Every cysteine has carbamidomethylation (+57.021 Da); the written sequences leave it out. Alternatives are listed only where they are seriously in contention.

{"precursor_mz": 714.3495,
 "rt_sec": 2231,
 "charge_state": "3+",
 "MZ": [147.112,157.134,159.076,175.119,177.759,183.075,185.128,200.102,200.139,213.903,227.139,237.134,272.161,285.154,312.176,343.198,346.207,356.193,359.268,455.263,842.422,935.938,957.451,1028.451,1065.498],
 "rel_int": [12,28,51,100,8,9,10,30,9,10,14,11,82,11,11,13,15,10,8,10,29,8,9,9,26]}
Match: SAIAQAELEDRDQPAAYHR
Confidence: very likely
Alternative assignments: none
PTMs: none; Chemical formula: C90H141N29O32; Calculated monoisotopic mass: 2140.0297 Da; Share of listed intensity explained: 68%; Protein match: Valine--tRNA ligase (valS, A0A147F226); Protein positions: 213-231
Matched peaks:
* 157.134 = int. AI-CO
* 159.076 = b2
* 175.119 = y1
* 185.128 = int. AI
* 200.102 = int. AQ
* 272.161 = b3
* 312.176 = y2
* 343.198 = b4
* 842.422 = y7
* 957.451 = y8

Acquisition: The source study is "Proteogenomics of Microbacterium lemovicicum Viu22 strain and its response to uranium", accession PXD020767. Taxon: Microbacterium sp. LEw-1055. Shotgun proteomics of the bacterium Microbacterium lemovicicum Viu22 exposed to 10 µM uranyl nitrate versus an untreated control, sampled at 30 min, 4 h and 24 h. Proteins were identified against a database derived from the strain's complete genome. Cleaved with trypsin. Recorded on Q Exactive HF.